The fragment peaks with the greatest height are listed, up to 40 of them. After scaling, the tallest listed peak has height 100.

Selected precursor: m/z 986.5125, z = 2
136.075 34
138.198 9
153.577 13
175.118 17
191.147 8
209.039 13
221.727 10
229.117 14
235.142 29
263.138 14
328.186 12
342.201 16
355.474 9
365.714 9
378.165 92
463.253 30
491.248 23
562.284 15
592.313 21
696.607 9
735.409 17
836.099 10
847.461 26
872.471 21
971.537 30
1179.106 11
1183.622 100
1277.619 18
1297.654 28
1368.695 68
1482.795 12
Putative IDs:
* YVDLIANPDVHQIFATR: 99%
Theoretical neutral mass: 1971.0214 Da
Mass error: -5.6 ppm
Share of listed intensity explained: 77%
Cleavages seen: 10 of 16
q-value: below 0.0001
Protein: Lysine--tRNA ligase (lysU, A0A0K2GCL3)
Protein positions: 160-176
Precursor neutral mass: 1971.010 Da
Stretches of unproven order: Y1-V2, P8-D9, Q12-T16
Peaks accounted for:
136.075 34 imm(Y)
138.198 9 ?
153.577 13 ?
175.118 17 y1
191.147 8 ?
209.039 13 ?
221.727 10 ?
229.117 14 internal DL
235.142 29 a2
263.138 14 b2
328.186 12 internal VDL
342.201 16 internal DLI
355.474 9 ?
365.714 9 ?
378.165 92 b3
463.253 30 a4
491.248 23 b4
562.284 15 ?
592.313 21 y10^2
696.607 9 ?
735.409 17 y6
836.099 10 ?
847.461 26 ?
872.471 21 y7
971.537 30 y8
1179.106 11 ?
1183.622 100 y10
1277.619 18 ?
1297.654 28 y11
1368.695 68 y12
1482.795 12 ?

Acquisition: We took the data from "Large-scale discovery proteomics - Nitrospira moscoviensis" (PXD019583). Material from Nitrospira moscoviensis was analysed. Proteins were proteolysed with trypsin. MS instrument: Q Exactive.